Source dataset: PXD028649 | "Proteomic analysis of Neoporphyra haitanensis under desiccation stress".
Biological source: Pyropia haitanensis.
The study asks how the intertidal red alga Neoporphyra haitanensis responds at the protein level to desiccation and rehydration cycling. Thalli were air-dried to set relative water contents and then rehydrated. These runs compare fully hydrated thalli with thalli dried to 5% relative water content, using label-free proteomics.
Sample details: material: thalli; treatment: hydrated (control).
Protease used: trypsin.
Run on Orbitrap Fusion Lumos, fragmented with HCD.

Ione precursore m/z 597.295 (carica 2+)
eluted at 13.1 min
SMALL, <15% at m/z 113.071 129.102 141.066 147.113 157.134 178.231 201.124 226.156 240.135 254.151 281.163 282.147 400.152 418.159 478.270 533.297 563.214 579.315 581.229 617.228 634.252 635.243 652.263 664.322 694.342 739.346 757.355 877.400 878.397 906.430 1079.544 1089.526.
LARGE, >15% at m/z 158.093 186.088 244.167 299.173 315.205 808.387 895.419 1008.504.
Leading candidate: NAISNDTYAPK
Estimated confidence: very strong
Other contenders: none close
PTMs: none
Matched intensity: 80%
Backbone bonds with an ion: 10 of 10
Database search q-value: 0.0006
Protein: Uncharacterized protein (I4F81_004135, A0ACC3BV56)
Location: 39-49
Observed mass: 1192.575 Da
Explained peaks:
129.102  y1-H2O
147.113  y1
158.093  a2
186.088  b2
201.124  internal IS
226.156  y2-H2O
244.167  y2
281.163  b3-H2O
282.147  b3-NH3
299.173  b3
315.205  y3
418.159  internal SNDT
478.270  y4
579.315  y5
694.342  y6
808.387  y7
877.400  y8-H2O
878.397  y8-NH3
895.419  y8
1008.504  y9
1079.544  y10